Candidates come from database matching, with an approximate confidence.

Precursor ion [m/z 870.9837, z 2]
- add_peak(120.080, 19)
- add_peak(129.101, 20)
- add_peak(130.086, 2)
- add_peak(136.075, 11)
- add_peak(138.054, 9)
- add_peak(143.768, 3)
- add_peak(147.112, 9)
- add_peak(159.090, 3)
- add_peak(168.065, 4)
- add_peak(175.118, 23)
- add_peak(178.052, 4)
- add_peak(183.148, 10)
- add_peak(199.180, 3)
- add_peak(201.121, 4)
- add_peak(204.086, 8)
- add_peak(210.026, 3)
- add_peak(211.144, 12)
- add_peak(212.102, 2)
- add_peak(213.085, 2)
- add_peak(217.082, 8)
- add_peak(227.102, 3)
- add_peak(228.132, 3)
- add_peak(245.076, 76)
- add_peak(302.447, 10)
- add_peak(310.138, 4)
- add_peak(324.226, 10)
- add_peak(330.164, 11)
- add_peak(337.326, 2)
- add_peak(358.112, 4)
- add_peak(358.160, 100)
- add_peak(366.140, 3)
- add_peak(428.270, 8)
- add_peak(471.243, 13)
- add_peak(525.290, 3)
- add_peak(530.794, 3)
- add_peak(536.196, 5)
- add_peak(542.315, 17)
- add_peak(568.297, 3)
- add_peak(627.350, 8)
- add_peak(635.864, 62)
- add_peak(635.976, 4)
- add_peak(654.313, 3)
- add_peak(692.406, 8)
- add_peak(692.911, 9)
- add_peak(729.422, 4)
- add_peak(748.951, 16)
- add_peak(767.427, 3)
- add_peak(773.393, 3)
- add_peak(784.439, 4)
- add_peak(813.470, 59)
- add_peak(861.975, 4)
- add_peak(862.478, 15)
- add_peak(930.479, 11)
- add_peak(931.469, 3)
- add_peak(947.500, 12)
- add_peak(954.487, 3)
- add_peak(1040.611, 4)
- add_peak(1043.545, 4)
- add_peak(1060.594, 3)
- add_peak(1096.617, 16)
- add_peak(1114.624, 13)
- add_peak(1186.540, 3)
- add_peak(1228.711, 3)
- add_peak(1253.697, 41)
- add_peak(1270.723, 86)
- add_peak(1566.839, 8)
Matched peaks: 175.118 -> y1 +R; 428.270 -> y3 +PR; 542.315 -> y4 +N; 784.439 -> y6 +LE; 947.500 -> y7 +Y; 1060.594 -> y8 +I; 530.794 -> y8²⁺; 1270.723 -> y10 +PL; 635.864 -> y10²⁺; 692.406 -> y11²⁺ +I; 748.951 -> y12²⁺ +L; 813.470 -> y13²⁺ +E; 245.076 -> b2 +N(+0.98)E; 358.160 -> b3 +L; 471.243 -> b4 +I; 568.297 -> b5 +P; 1566.839 -> b13; 525.290 -> y4-NH3; 930.479 -> y7-NH3; 1253.697 -> y10-NH3; 627.350 -> y10-NH3²⁺; 217.082 -> a2; 330.164 -> a3; 861.975 -> prec-H2O²⁺; 183.148 -> internal IP-CO; 211.144 -> internal IP; 212.102 -> internal NP; 324.226 -> internal LIP; 136.075 -> imm. Y; 692.911 -> y11²⁺ isotope
Shortlist:
1) N(+0.98)ELIPLIYLENPRR - 99%
PTMs: deamidation on N1 | Molecular formula: C79H129N21O23 | Bond coverage: 11 of 13 | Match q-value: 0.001 | Taxon: Homo sapiens

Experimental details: Sampled organism(s): Homo sapiens. Conditions of this sample: material: depleted plasma; treatment: adalimumab; clinical group: axial spondyloarthritis, responder. Enzymatic digestion was performed using trypsin. Run on Q Exactive HF.